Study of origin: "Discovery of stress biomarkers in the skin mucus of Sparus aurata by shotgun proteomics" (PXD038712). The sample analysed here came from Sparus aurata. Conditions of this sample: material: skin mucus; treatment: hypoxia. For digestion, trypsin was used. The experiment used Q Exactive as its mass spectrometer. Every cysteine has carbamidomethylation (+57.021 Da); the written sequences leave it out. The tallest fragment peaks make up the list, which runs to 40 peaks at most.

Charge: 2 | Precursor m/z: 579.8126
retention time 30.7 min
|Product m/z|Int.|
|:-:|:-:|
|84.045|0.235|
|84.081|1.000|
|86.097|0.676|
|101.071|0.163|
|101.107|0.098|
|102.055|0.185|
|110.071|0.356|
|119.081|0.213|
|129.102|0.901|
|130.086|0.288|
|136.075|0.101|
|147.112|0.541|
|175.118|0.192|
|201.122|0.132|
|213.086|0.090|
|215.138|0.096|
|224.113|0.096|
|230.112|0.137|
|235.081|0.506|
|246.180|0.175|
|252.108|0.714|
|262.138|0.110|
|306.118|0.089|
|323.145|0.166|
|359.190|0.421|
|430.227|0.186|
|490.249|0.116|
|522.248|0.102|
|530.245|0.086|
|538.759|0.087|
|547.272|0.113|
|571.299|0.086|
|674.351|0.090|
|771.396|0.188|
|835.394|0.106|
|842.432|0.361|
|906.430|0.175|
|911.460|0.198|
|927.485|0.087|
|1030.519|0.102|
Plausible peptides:
1. KNEIMIAPDK: almost certain, 99%
Modified residues: none; Molecular formula: C50H87N13O16S; Mass error: -0.7 ppm; Cleavages seen: 6 of 9; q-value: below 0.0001; Protein: Dynein light chain roadblock (DYNLRB1, A0A671W266); Residues: 75-84; Organism: Sparus aurata; Observed mass: 1157.611 Da; Order not shown by the fragments: N2-I4, M5-I6
Matched peaks:
  84.045 imm(E-H2O)
  84.081 imm(K-NH3)
  86.097 imm(L/I)
  101.107 a1
  102.055 imm(E)
  129.102 y1-H2O
  130.086 y1-NH3
  147.112 y1
  262.138 y2
  359.190 y3
  430.227 y4
  571.299 parent-NH3++
  674.351 y6
  1030.519 y9